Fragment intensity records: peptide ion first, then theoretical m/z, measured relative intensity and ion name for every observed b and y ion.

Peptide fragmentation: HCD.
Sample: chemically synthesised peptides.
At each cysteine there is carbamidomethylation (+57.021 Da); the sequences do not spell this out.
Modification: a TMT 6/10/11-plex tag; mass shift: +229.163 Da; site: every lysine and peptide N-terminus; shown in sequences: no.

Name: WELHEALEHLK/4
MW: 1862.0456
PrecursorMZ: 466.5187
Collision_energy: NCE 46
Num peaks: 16
313.713 10 y3(2+)
376.276 85 y1
398.221 47 b4(2+)
416.250 30 b1
462.742 42 b5(2+)
470.295 1 y6(2+)
489.360 64 y2
498.261 19 b6(2+)
545.292 100 b2
626.419 9 y3
658.376 77 b3
755.461 3 y4
795.435 7 b4
924.478 4 b5
939.582 1 y6
995.515 2 b6

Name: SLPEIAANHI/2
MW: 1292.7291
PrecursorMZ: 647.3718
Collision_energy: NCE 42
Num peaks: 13
269.161 45 y2
317.202 52 b1
383.204 6 y3
430.286 76 b2
454.241 3 y4
525.278 3 y5
527.339 3 b3
638.362 2 y6
656.382 100 b4
769.466 39 b5
840.503 30 b6
911.540 16 b7
1025.583 10 b8

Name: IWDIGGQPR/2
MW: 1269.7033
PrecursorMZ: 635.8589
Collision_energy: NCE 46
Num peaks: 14
175.119 27 y1
272.172 36 y2
343.254 46 b1
400.230 4 y3
457.252 5 y4
514.273 14 y5
529.334 14 b2
644.361 100 b3
742.384 11 y7
757.445 8 b4
814.466 11 b5
871.488 9 b6
928.464 14 y8
999.546 1 b7

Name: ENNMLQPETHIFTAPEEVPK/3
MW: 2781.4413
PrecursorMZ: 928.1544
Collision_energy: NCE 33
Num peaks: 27
359.213 2 b1
376.276 7 y1
464.271 3 y6(2+)
473.328 100 y2
572.397 11 y3
587.299 5 b3
701.440 7 y4
712.346 35 b10(2+)
718.339 12 b4
748.919 2 y11(2+)
768.888 29 b11(2+)
830.482 3 y5
831.423 16 b5
842.422 15 b12(2+)
892.946 7 b13(2+)
912.491 3 y14(2+)
927.535 67 y6
959.482 53 b6
998.572 14 y7
1099.620 12 y8
1106.033 2 b17(2+)
1155.567 2 b18(2+)
1185.577 8 b8
1246.688 20 y9
1286.625 14 b9
1359.772 3 y10
1423.684 2 b10

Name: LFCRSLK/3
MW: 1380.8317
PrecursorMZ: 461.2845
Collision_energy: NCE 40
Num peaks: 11
343.254 73 b1
376.276 100 y1
403.731 19 b4(2+)
446.765 6 y5(2+)
447.247 9 b5(2+)
489.360 43 y2
490.323 64 b2
503.789 6 b6(2+)
520.300 22 y6(2+)
576.392 63 y3
650.353 20 b3

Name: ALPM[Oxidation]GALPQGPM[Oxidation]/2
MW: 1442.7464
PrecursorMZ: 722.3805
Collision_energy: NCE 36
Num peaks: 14
166.053 22 y1
263.106 100 y2
301.207 26 b1
320.127 94 y3
414.291 81 b2
448.186 5 y4
511.344 3 b3
545.239 57 y5
658.380 5 b4
715.401 10 b5
786.438 45 b6
899.522 31 b7
1124.634 3 b9
1181.655 1 b10

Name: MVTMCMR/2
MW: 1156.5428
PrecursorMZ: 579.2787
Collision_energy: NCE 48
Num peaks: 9
175.119 100 y1
306.159 16 y2
361.211 71 b1
460.279 61 b2
466.190 7 y3
561.327 76 b3
597.231 7 y4
692.367 14 b4
797.347 5 y6

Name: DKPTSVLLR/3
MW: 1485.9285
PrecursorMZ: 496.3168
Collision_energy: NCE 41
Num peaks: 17
175.119 100 y1
288.203 7 y2
345.197 49 b1
351.731 21 b2(2+)
400.258 3 b3(2+)
401.287 7 y3
450.781 16 b4(2+)
494.297 91 b5(2+)
543.832 62 b6(2+)
571.877 36 y8(2+)
587.388 12 y5
600.374 23 b7(2+)
656.916 11 b8(2+)
688.435 9 y6
702.455 2 b2
785.488 40 y7
1086.656 4 b6

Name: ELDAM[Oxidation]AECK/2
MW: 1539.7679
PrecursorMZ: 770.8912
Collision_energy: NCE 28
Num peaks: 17
359.213 45 b1
376.276 18 y1
472.297 22 b2
536.306 26 y2
587.324 100 b3
591.788 1 y8(2+)
658.361 15 b4
665.349 10 y3
736.386 17 y4
805.396 6 b5
876.433 2 b6
883.422 3 y5
954.459 18 y6
1005.476 9 b7
1069.486 4 y7
1165.507 2 b8
1182.570 3 y8

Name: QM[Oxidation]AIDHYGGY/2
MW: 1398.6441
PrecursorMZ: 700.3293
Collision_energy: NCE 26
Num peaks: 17
239.103 7 y2
296.124 6 y3
358.229 3 b1
459.187 22 y4
471.239 100 b6(2+)
505.264 2 b2
552.771 61 b7(2+)
576.301 5 b3
581.282 54 b8(2+)
596.246 19 y5
609.792 41 b9(2+)
689.385 19 b4
711.273 12 y6
804.412 51 b5
824.357 2 y7
941.471 37 b6
1042.430 3 y9